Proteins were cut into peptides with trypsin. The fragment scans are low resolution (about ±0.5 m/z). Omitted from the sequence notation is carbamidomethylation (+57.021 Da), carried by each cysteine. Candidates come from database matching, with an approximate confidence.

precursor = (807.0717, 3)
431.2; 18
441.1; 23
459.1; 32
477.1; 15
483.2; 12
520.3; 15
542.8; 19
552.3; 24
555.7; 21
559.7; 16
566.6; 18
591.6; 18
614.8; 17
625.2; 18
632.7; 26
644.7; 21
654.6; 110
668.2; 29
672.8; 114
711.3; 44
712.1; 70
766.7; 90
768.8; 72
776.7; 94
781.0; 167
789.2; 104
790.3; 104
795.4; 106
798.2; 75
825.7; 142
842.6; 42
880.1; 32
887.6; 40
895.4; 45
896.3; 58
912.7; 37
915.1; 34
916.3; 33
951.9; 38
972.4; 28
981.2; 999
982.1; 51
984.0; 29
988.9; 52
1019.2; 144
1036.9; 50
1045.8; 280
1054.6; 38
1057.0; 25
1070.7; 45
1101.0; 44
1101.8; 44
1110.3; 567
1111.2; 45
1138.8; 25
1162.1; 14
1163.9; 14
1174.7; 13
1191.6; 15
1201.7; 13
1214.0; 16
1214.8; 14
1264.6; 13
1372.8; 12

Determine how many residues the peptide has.
Residues: 20.

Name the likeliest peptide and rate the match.
AEEEPTILNSEK(+8.01)PEENWLFK(+8.01) (prob. 99%)

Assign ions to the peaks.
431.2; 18 ?
441.1; 23 b4-H2O
459.1; 32 b4
477.1; 15 ?
483.2; 12 ?
520.3; 15 ?
542.8; 19 ?
552.3; 24 ?
555.7; 21 ?
559.7; 16 ?
566.6; 18 ?
591.6; 18 ?
614.8; 17 ?
625.2; 18 ?
632.7; 26 ?
644.7; 21 ?
654.6; 110 y16 3+
668.2; 29 ?
672.8; 114 ?
711.3; 44 ?
712.1; 70 y11 2+
766.7; 90 ?
768.8; 72 ?
776.7; 94 ?
781.0; 167 ?
789.2; 104 ?
790.3; 104 ?
795.4; 106 ?
798.2; 75 ?
825.7; 142 y13 2+
842.6; 42 ?
880.1; 32 ?
887.6; 40 ?
895.4; 45 ?
896.3; 58 ?
912.7; 37 ?
915.1; 34 ?
916.3; 33 ?
951.9; 38 ?
972.4; 28 ?
981.2; 999 y16 2+
982.1; 51 ?
984.0; 29 ?
988.9; 52 ?
1019.2; 144 ?
1036.9; 50 ?
1045.8; 280 y17 2+
1054.6; 38 ?
1057.0; 25 ?
1070.7; 45 y8
1101.0; 44 ?
1101.8; 44 ?
1110.3; 567 y18 2+
1111.2; 45 ?
1138.8; 25 ?
1162.1; 14 ?
1163.9; 14 ?
1174.7; 13 ?
1191.6; 15 ?
1201.7; 13 ?
1214.0; 16 ?
1214.8; 14 ?
1264.6; 13 ?
1372.8; 12 ?